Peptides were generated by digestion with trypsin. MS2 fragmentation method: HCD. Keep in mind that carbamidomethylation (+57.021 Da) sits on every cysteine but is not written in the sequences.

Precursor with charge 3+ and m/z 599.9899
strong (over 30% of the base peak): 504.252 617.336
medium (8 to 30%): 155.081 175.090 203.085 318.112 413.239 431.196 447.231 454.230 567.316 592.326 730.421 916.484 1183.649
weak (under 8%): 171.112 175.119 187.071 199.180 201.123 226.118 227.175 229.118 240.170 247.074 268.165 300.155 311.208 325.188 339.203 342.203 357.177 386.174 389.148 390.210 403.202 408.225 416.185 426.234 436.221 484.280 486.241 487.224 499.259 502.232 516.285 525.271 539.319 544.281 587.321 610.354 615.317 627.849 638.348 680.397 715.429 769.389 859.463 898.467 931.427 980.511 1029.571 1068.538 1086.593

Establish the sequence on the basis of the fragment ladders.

At charge 3+, a precursor m/z of 599.9899 gives a neutral mass of 1796.948 Da.

In the y series, reading runs from the C-terminus and begins at water plus a proton (19.018):
y1 175.119: +156.101 = R
y3 390.210: +215.091 = possibly N + T, or Q + S (order not shown)
y4 447.231: +57.021 = G
y5 504.252: +57.021 = G
y6 617.336: +113.084 = L/I
y7 730.421: +113.085 = L/I
y8 859.463: +129.042 = E
y9 916.484: +57.021 = G
y10 1029.571: +113.087 = L/I
y11 1086.593: +57.022 = G
y12 1183.649: +97.056 = P
Remainder from the last y ion to MH+: 614.31 = unidentified residues

The b series goes from the N-terminus, and its starting value is a proton (1.007):
b2 203.085: +202.078 = possibly A + M, or D + S, or T + T (order not shown)
b3 318.112: +115.027 = D
b4 431.196: +113.084 = L/I
b5 544.281: +113.085 = L/I
b6 615.317: +71.036 = A
b8 769.389: +154.072 = possibly G + P (order not shown)
b? 1068.538: +299.149 = possibly L/I + W (order not shown)

Putting the steps together: <gap 202.078>DLLAPGLGELLGG<gap 215.091>R. This is not a full sequence. Read L as L or I.

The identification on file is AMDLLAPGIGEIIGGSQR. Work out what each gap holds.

Gap 202.078 -> AM (202.078)
Gap 215.091 -> SQ (215.091)
The whole peptide comes to 1796.945 Da, against 1796.948 measured.

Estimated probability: 99%
Annotated peaks:
y1 +R	175.119
y3 +SQ	390.210
y4 +G	447.231
y5 +G	504.252
y6 +I	617.336
y7 +I	730.421
y8 +E	859.463
y9 +G	916.484
y10 +I	1029.571
y11 +G	1086.593
y12 +P	1183.649
y12^2	592.326
y13^2 +A	627.849
b2 +AM	203.085
b3 +D	318.112
b4 +L	431.196
b5 +L	544.281
b6 +A	615.317
b8 +PG	769.389
b11 +IGE	1068.538
y5-18	486.241
y5-17	487.224
y9-18	898.467
a2	175.090
a4	403.202
a5	516.285
a6	587.321
int. PG	155.081
int. GI	171.112
int. GE	187.071
int. LL-28	199.180
int. DL-28	201.123
int. APG	226.118
int. LL	227.175
int. DL	229.118
int. MD	247.074
int. PGI	268.165
int. IGE	300.155
int. PGIG	325.188
int. LAPG	339.203
int. DLL	342.203
int. GIGE	357.177
int. DLLA	413.239
int. PGIGE	454.230
int. PGIGEI	567.316